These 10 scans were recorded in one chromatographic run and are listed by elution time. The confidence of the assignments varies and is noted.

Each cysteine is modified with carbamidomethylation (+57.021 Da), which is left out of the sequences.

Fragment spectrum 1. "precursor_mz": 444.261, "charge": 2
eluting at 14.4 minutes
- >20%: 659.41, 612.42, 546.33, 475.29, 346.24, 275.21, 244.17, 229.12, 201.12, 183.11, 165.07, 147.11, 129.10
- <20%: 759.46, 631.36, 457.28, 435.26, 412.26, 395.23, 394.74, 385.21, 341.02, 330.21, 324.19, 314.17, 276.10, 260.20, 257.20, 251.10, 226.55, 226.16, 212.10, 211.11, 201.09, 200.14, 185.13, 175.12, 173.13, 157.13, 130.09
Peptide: EVIAEAKK [confident, 98%]
Mods: none; Measured neutral mass: 886.507 Da; Order not shown by the fragments: E1-V2
Labelled peaks:
- y1-H2O, 129.10
- y1-NH3, 130.09
- y1, 147.11
- internal IA-CO, 157.13
- internal IA, 185.13
- internal AK, 200.14
- internal AE, 201.09
- a2, 201.12
- b2-H2O, 211.11
- b2, 229.12
- y2-H2O, 257.20
- y2, 275.21
- internal IAE, 314.17
- b3-H2O, 324.19
- y6++, 330.21
- y3, 346.24
- internal IAEA, 385.21
- b4-H2O, 395.23
- precursor-H2O++, 435.26
- y4-H2O, 457.28
- y4, 475.29
- y5, 546.33
- y6, 659.41

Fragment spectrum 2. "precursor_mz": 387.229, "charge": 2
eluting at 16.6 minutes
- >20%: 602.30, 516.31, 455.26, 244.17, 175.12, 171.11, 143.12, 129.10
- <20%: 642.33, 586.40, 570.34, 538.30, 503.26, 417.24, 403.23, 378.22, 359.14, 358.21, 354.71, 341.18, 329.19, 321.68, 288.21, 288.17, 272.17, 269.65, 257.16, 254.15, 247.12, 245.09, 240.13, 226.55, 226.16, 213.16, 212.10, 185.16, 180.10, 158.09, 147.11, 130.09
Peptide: GSLIVER [doubtful, 35%]; alternatively GSIIVER [doubtful, 10%]
Leucine and isoleucine cannot be told apart here.
Measured neutral mass: 772.443 Da
Labelled peaks for the first candidate:
- y1-NH3, 158.09
- y1, 175.12
- b3-H2O, 240.13
- precursor-H2O++, 378.22
- y3, 403.23
- y4, 516.31

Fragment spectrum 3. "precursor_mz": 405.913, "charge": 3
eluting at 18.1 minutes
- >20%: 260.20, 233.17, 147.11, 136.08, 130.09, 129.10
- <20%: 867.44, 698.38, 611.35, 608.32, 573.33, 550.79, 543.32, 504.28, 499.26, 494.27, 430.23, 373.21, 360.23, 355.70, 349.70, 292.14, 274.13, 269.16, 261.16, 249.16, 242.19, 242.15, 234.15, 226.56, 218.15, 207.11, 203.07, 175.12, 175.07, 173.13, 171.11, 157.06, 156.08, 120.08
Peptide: VKKTWNVAAAK [tentative, 50%]
Measured neutral mass: 1214.717 Da
Labelled peaks:
- y1-H2O, 129.10
- y1-NH3, 130.09
- y1, 147.11
- y2, 218.15
- internal VAA, 242.15
- y4, 360.23
- y6, 573.33

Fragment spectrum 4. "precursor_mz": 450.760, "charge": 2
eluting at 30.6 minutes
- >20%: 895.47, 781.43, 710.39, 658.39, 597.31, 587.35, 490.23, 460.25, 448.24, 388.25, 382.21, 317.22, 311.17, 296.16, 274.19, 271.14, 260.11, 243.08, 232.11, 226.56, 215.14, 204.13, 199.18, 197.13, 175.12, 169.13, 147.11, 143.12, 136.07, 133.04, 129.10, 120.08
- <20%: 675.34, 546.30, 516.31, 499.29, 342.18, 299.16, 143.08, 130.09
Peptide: ELAAQALGK [confident, 99%]
Mods: none; Measured neutral mass: 899.505 Da; Order not shown by the fragments: E1-L2
Labelled peaks:
- y1-H2O, 129.10
- y1-NH3, 130.09
- y1, 147.11
- y2, 204.13
- a2, 215.14
- internal AAQ, 271.14
- b3-H2O, 296.16
- y3, 317.22
- internal AAQA, 342.18
- y4, 388.25
- y5-NH3, 499.29
- y5, 516.31
- y6, 587.35
- y7, 658.39
Further peaks fit a co-eluting peptide: VCPVNAIHGEVR, charge 3, m/z 450.90; its peaks: y1 175.12, b2 260.11, y2 274.19, y4 460.25, y5 597.31, y6 710.39, y7 781.43, y8 895.47

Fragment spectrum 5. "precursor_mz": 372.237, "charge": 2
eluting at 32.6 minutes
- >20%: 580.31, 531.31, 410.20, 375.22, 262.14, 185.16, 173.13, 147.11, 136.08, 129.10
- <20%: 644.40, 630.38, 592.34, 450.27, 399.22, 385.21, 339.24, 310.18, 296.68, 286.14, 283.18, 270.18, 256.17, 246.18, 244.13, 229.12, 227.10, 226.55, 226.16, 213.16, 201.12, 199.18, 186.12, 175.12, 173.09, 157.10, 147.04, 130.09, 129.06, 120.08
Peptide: LVGVIDK [fairly confident, 90%]
Mods: none; Measured neutral mass: 742.459 Da; Order not shown by the fragments: none
Labelled peaks:
- y1-H2O, 129.10
- y1-NH3, 130.09
- y1, 147.11
- a2, 185.16
- b2, 213.16
- y2-H2O, 244.13
- internal VGV, 256.17
- y2, 262.14
- b3, 270.18
- y3, 375.22
- internal GVID, 385.21
- y5, 531.31
- y6, 630.38

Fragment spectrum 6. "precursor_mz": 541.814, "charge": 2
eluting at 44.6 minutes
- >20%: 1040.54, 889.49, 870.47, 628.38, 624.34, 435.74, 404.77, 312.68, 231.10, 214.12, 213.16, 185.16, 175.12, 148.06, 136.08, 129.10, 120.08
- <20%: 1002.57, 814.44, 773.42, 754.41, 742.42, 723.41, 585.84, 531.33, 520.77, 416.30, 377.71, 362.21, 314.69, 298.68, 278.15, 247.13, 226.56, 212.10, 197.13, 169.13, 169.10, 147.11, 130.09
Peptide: no confident match
Measured neutral mass: 1081.613 Da
Several fragments fit a peptide of similar m/z: LVKNPAIFNPDKLR, charge 3, m/z 542.32; its peaks: y1 175.12, b2 213.16, y3 416.30, y4 531.33, y5 628.38, y6 742.42, y7 889.49, y8 1002.57

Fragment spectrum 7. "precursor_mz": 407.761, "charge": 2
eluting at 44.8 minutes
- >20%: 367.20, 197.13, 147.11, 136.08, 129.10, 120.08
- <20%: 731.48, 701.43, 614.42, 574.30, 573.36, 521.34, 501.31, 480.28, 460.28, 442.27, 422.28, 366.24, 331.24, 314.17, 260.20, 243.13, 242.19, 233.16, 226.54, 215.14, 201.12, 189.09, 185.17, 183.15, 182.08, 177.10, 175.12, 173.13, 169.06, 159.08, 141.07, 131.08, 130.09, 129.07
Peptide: LSIQVVR [leaning, 75%]; alternatively IERGVIK [doubtful, 10%]
More than one peptide fits the precursor and some of the fragments.
Measured neutral mass: 813.507 Da
Labelled peaks for the first candidate:
- a2, 173.13
- y1, 175.12
- b2, 201.12
- b4, 442.27
- y4, 501.31
- y6, 701.43

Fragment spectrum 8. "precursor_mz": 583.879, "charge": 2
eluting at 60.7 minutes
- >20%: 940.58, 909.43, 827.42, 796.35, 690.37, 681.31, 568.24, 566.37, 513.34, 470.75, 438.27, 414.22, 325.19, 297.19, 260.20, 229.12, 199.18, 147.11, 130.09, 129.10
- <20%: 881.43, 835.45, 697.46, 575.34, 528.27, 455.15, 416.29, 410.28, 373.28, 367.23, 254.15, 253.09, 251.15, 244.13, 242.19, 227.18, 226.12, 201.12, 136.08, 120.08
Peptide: no reliable match
Measured neutral mass: 1165.743 Da

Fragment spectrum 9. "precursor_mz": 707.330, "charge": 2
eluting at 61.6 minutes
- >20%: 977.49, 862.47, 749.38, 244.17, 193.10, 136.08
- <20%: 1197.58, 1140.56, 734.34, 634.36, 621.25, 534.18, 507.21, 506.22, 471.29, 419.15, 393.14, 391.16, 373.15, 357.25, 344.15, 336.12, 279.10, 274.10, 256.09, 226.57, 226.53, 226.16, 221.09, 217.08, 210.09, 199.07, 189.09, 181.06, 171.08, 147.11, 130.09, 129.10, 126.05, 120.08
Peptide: unknown
Measured neutral mass: 1412.645 Da

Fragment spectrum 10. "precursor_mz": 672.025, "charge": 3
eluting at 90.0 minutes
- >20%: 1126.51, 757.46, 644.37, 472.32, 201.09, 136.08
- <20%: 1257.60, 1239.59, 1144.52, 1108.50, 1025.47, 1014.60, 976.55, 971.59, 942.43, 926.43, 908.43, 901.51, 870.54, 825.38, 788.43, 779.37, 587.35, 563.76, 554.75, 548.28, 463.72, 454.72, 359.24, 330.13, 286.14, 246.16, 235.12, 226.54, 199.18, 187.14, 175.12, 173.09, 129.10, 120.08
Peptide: none found
Measured neutral mass: 2013.053 Da

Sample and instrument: Sample source (organism): Fervidobacterium pennivorans DSM 9078. The peptides result from digestion with trypsin. Instrument used: Orbitrap Exploris 480.